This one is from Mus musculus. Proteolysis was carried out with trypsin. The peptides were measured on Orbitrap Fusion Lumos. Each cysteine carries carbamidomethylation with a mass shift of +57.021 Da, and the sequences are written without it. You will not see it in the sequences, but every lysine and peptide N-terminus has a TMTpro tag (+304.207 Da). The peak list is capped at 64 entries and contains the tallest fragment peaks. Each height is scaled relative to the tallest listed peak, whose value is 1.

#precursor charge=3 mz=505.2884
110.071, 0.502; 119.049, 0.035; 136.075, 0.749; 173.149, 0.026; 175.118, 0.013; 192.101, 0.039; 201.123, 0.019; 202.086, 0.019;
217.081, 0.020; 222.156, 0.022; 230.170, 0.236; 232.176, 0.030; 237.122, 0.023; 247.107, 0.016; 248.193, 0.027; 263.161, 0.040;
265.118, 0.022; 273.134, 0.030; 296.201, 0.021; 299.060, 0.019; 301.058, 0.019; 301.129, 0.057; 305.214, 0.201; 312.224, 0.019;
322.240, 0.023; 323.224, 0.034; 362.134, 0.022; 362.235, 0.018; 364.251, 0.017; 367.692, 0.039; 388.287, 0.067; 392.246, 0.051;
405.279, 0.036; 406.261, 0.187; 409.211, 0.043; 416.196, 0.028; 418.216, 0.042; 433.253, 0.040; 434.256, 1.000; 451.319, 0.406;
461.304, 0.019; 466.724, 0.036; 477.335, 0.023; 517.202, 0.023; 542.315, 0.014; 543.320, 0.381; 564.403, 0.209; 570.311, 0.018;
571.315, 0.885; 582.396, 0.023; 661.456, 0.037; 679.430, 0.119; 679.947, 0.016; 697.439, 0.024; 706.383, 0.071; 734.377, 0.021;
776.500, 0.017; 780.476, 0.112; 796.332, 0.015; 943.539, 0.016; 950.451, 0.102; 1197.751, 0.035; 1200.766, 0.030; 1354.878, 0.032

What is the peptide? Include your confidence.
EHYTDLK
Conf.: firm, 99%

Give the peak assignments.
  110.071 immonium H
  136.075 immonium Y
  217.081 TD internal
  237.122 YT-CO internal
  247.107 YT-H2O internal
  265.118 YT internal
  273.134 HY-CO internal
  301.129 HY internal
  305.214 tag ion
  367.692 b3++
  406.261 a1+
  409.211 b4-H2O++
  418.216 b4++
  434.256 b1+
  451.319 y1+
  466.724 b5-H2O++
  517.202 HYTD internal
  543.320 a2+
  564.403 y2+
  571.315 b2+
  679.430 y3+
  706.383 a3+
  734.377 b3+
  780.476 y4+
  943.539 y5+
  950.451 b5+

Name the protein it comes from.
Nucleoside diphosphate kinase A (Nme1, P15532), residues 50 to 56 (not unique: other genes encoding it, 1).